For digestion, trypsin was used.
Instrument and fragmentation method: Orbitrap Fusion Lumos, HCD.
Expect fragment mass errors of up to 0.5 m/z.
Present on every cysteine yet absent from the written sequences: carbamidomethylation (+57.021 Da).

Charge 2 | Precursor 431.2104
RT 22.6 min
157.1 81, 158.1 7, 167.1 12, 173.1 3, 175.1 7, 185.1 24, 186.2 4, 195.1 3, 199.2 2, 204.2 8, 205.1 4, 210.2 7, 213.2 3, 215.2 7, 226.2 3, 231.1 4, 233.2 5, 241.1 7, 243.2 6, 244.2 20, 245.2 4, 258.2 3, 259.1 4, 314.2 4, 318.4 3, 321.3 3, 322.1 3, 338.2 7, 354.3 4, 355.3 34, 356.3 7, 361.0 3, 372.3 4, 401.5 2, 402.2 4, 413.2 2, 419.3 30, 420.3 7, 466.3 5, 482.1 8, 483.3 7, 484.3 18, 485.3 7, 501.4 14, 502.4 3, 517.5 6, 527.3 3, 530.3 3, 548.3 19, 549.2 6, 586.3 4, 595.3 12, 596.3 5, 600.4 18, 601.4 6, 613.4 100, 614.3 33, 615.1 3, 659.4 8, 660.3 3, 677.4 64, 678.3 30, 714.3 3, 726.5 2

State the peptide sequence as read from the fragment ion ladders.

Neutral precursor mass: 860.406 Da, from m/z 431.2104 at charge 2+.

With water plus a proton (19.018) as the starting point, the y ladder from the C-terminus reads:
y1 175.1: +156.1 = R
y2 322.1: +147.0 = a gap consistent with F, or M(+15.99)
y3 419.3: +97.2 = P
y4 548.3: +129.0 = E
y5 677.4: +129.1 = E
Step from the last y ion to MH+: 184.0 = a mass that would fit A + L/I, or P + S

b series (read from the N-terminus; start 1.007, a proton):
b2 185.1: +184.1 = a mass that would fit A + L/I, or P + S
b3 314.2: +129.1 = E

What the steps support is (184.1 Da)EEP(147.0 Da)R; they leave the rest open.

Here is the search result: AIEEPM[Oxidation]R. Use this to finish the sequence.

AI weighs 184.121, for the gap of 184.1.
M[Oxidation] weighs 147.035, for the gap of 147.0.
Peptide mass: 860.406 Da (calculated).

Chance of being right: 99%
Marked peaks: a2 or y1-H2O 157.1, b2-H2O 167.1, y1 175.1, b2 185.1, b3 314.2, y2 322.1, y3-NH3 402.2, y3 419.3, y3 iso1 420.3, y4-H2O 530.3, y4 548.3, y4 iso1 549.2, y5-H2O or a6 659.4, y5 677.4, y5 iso1 678.3